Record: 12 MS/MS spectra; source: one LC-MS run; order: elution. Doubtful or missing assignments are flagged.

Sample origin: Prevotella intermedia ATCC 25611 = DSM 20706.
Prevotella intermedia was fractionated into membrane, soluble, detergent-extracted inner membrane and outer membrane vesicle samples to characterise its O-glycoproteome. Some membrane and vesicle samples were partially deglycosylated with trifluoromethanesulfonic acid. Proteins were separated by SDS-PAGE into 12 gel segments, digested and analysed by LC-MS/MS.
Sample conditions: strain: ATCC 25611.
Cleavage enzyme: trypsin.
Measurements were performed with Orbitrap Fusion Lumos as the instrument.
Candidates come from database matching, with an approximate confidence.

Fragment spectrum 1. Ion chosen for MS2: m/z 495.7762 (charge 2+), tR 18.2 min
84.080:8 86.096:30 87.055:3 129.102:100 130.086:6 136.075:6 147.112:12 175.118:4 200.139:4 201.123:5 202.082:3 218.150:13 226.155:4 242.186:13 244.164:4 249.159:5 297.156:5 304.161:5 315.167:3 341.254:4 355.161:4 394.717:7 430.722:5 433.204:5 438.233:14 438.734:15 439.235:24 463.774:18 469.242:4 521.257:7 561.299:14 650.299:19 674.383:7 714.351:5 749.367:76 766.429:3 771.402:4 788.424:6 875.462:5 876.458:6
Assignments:
84.080 Imm-K-NH3
86.096 Imm-L/I
87.055 Imm-N
175.118 y1
201.123 b2
297.156 b3-H2O
304.161 y2
315.167 b3
394.717 y6^2+
433.204 y3
438.233 y7^2+
438.734 y7^2+ 13C
439.235 y7^2+ 13C2
561.299 y4
674.383 y5
771.402 y6-NH3
788.424 y6
875.462 y7
876.458 y7 13C
Ranked matches:
1. ISNIKEER via the M+2 peak - confident, 99%

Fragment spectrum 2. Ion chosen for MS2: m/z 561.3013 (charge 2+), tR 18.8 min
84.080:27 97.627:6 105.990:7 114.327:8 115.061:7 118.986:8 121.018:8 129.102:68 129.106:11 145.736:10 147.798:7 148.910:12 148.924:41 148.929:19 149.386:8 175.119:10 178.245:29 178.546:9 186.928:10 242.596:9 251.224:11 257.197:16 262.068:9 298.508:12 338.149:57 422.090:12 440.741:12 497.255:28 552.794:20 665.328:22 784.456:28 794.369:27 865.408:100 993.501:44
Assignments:
84.080 Imm-K-NH3
175.119 y1
257.197 b2
338.149 y2
497.255 y8^2+
552.794 precursor-NH3^2+
665.328 y5
784.456 b7
794.369 y6
865.408 y7
993.501 y8
Ranked matches:
1. KKAELVDM[Dioxidation]R - fairly confident, 90%

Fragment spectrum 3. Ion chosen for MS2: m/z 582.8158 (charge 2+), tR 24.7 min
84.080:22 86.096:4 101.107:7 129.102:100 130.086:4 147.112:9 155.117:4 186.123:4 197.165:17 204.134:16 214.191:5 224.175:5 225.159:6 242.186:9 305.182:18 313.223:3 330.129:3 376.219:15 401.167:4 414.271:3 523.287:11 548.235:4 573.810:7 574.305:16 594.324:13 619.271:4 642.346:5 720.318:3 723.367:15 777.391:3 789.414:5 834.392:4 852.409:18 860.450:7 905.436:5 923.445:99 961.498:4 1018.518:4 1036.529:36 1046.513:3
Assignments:
84.080 Imm-K-NH3
86.096 Imm-L/I
101.107 a1
129.102 y1-H2O
130.086 y1-NH3
147.112 y1
186.123 y2-H2O
204.134 y2
214.191 a2
224.175 b2-H2O
225.159 b2-NH3
242.186 b2
305.182 y3
313.223 b3
330.129 internal AEE
376.219 y4
401.167 internal AEEA
523.287 y5
573.810 precursor-H2O^2+
574.305 precursor-NH3^2+
594.324 y6
642.346 b6
723.367 y7
789.414 b7
834.392 y8-H2O
852.409 y8
860.450 b8
905.436 y9-H2O
923.445 y9
961.498 b9
1018.518 b10
1036.529 y10
Ranked matches:
1. KIAEEAFATGK - confident, 99%

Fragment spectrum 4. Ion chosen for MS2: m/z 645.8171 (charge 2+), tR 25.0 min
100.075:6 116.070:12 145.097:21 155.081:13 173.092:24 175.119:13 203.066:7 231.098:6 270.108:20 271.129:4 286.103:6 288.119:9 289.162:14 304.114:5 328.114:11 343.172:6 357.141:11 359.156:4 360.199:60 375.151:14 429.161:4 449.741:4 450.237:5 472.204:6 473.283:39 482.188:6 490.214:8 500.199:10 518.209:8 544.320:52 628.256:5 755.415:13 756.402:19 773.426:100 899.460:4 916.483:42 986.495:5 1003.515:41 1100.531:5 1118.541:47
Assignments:
145.097 a2
155.081 b2-H2O
173.092 b2
175.119 y1
203.066 internal DS
231.098 internal SE[Methyl]
270.108 b3-H2O
286.103 internal TDS-H2O
288.119 b3
289.162 y2
304.114 internal TDS
343.172 y3-NH3
357.141 b4-H2O
359.156 internal SE[Methyl]Q
360.199 y3
375.151 b4
449.741 y8-H2O^2+
450.237 y8-NH3^2+
473.283 y4
490.214 a5
500.199 b5-H2O
518.209 b5
544.320 y5
628.256 b6-H2O
755.415 y7-H2O
756.402 y7-NH3
773.426 y7
899.460 y8-NH3
916.483 y8
986.495 y9-NH3
1003.515 y9
1100.531 y10-H2O
1118.541 y10
Ranked matches:
1. ATDSE[Methyl]QTAIANR - fairly confident, 90%

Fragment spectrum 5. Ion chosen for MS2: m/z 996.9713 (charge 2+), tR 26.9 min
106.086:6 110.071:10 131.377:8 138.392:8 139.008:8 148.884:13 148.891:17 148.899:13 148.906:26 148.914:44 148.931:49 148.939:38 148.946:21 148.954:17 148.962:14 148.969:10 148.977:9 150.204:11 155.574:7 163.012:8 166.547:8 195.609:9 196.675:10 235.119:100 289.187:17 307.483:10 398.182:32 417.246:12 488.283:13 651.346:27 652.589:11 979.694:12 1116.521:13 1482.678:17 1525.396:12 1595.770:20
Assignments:
110.071 Imm-H
235.119 b2
289.187 y3
398.182 b3
417.246 y4
488.283 y5
651.346 y6
1482.678 y15
1595.770 y16
Ranked matches:
1. PHYLTATGGNNTDYAQAAK - fairly confident, 90%

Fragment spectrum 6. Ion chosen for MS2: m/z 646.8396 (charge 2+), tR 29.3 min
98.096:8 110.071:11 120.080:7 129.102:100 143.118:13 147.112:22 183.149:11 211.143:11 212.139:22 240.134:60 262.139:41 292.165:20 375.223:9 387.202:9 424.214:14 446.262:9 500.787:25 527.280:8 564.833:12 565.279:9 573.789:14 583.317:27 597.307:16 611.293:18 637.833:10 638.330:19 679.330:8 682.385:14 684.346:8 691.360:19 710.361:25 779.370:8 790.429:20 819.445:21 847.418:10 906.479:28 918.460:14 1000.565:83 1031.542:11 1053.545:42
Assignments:
98.096 a1
110.071 Imm-H
120.080 Imm-F
129.102 y1-H2O
147.112 y1
212.139 a2
240.134 b2
262.139 y2
292.165 y5^2+
375.223 y3
387.202 b3
424.214 b7^2+
446.262 y4
527.280 y9^2+
565.279 b10-NH3^2+
573.789 b10^2+
583.317 y5
611.293 b5
637.833 precursor-H2O^2+
638.330 precursor-NH3^2+
682.385 y6
710.361 b6
819.445 y7
847.418 b7
906.479 y8
918.460 b8
1031.542 b9
1053.545 y9
Ranked matches:
1. [Delta:H(2)C(2)]-VNFSHVHAIDK - leaning, 75%

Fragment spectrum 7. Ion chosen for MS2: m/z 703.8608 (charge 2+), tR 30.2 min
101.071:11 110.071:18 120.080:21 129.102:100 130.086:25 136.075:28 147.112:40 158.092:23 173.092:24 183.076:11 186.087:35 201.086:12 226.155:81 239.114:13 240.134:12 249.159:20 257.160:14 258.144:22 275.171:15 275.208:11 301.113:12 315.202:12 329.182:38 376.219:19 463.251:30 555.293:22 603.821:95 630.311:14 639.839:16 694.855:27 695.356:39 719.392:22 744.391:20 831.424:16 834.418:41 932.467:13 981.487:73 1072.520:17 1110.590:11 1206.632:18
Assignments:
101.071 Imm-Q
120.080 Imm-F
129.102 y1-H2O
130.086 y1-NH3
147.112 y1
173.092 a2
183.076 b2-H2O
201.086 b2
226.155 internal PK
257.160 y2-H2O
258.144 y2-NH3
275.171 y2
376.219 y3
463.251 y4
555.293 y9^2+
603.821 y10^2+
694.855 precursor-H2O^2+
695.356 precursor-H2O^2+ 13C
719.392 y6
744.391 internal PKFDE[Methyl]L
834.418 y7
981.487 y8
1206.632 y10
Ranked matches:
1. EAPKFDE[Methyl]LSTQK - fairly confident, 85%

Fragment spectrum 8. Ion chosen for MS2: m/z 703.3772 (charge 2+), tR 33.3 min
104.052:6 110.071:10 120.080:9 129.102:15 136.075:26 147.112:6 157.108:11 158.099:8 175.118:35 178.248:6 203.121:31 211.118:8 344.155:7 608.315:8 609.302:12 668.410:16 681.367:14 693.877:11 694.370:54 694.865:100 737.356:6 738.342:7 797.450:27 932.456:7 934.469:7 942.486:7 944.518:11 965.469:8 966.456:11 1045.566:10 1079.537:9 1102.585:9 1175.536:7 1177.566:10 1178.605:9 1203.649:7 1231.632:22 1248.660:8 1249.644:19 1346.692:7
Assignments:
120.080 Imm-F
157.108 y1-H2O
175.118 y1
211.118 b2-NH3
344.155 y3-NH3
609.302 y5
668.410 b6
694.370 precursor-H2O^2+
694.865 precursor-NH3^2+
738.342 y6
797.450 b7
944.518 b8
966.456 y8
1045.566 b9
1079.537 y9
1102.585 b10
1178.605 y10
1231.632 b11
1249.644 y11
Ranked matches:
1. RAVLVEEFTGQ[Deamidated]R - confident, 99%

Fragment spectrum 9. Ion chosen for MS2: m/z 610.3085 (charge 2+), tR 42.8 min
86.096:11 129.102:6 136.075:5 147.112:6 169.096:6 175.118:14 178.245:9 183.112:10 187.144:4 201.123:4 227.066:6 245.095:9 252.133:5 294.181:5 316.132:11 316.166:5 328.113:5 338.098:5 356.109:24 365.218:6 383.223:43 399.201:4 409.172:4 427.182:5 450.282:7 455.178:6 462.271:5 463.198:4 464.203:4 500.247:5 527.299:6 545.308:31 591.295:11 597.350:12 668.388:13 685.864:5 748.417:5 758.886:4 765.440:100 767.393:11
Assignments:
169.096 internal PA
175.118 y1
227.066 b2
316.166 internal PAF
328.113 a3
338.098 b3-H2O
356.109 b3
383.223 y6^2+
427.182 a4
450.282 y3
455.178 b4
597.350 y4
668.388 y5
748.417 y6-NH3
765.440 y6
Ranked matches:
1. [Glu->pyro-Glu]-EDEVPAFFKR - leaning, 75%

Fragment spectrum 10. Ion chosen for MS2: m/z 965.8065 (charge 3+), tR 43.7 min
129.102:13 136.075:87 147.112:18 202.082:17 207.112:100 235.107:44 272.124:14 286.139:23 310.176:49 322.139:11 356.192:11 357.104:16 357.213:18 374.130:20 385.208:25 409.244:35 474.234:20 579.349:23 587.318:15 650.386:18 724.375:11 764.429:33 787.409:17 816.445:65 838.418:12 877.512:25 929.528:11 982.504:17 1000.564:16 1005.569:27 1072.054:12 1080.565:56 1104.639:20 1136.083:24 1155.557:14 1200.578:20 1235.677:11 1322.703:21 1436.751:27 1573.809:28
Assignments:
129.102 y1-H2O
136.075 Imm-Y
147.112 y1
202.082 internal SN
207.112 a2
235.107 b2
310.176 y2
322.139 b3
356.192 internal QLN
374.130 internal SNGD
409.244 y3
474.234 internal PVYN
579.349 y5
587.318 internal PVYNI
650.386 y6
724.375 internal PVYNIH
764.429 y7
787.409 y14^2+
877.512 y8
982.504 y17^2+
1005.569 y9
1072.054 y19-NH3^2+
1080.565 y19^2+
1104.639 y10
1136.083 y20-NH3^2+
1235.677 y11
1322.703 y12
1436.751 y13
1573.809 y14
Ranked matches:
1. AYSNGDQPVYNIHNSMVQLNAGIVYK - confident, 99%

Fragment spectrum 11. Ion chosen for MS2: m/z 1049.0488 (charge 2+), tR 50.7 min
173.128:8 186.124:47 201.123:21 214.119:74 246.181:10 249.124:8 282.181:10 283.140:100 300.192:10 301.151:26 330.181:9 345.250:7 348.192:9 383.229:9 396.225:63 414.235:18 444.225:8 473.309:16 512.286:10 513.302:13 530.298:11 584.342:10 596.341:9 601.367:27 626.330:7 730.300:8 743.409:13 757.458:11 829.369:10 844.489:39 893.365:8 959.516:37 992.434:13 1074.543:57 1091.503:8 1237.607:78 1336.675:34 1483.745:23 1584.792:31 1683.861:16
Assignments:
173.128 internal SI-CO
186.124 a2
201.123 internal SI
214.119 b2
246.181 y2
249.124 internal TF
282.181 internal VSI-H2O
283.140 b3-H2O
300.192 internal VSI
301.151 b3
330.181 internal VTF-H2O
345.250 y3
348.192 internal VTF
396.225 b4-H2O
414.235 b4
473.309 y4
513.302 b5
584.342 y5-NH3
596.341 b6-H2O
601.367 y5
743.409 b7-H2O
757.458 y7
844.489 y8
959.516 y9
1074.543 y10
1237.607 y11
1336.675 y12
1483.745 y13
1584.792 y14
1683.861 y15
Ranked matches:
1. NVSIVTFVYN[Deamidated]DSGVQQVVK - confident, 99%

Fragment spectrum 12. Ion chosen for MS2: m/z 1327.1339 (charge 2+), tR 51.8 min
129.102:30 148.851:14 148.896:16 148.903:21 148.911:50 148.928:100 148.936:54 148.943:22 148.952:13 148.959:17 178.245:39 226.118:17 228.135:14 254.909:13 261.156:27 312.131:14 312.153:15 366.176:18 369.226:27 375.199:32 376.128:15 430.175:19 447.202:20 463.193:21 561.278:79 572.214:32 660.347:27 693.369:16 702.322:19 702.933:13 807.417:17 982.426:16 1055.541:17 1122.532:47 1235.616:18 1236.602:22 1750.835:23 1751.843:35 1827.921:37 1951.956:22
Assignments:
129.102 y1-H2O
261.156 y2
312.131 b4-CH4SO
375.199 y3
376.128 b4
463.193 internal SNNF
561.278 y4
572.214 b6-NH3
660.347 y5
702.322 b7
807.417 y6
1122.532 y9
1235.616 y10
1750.835 y15
1751.843 y15 13C
Ranked matches:
1. GM[Oxidation]NGVNLSLGTEVEISNNFVWNNK via the M+1 peak - doubtful, 30%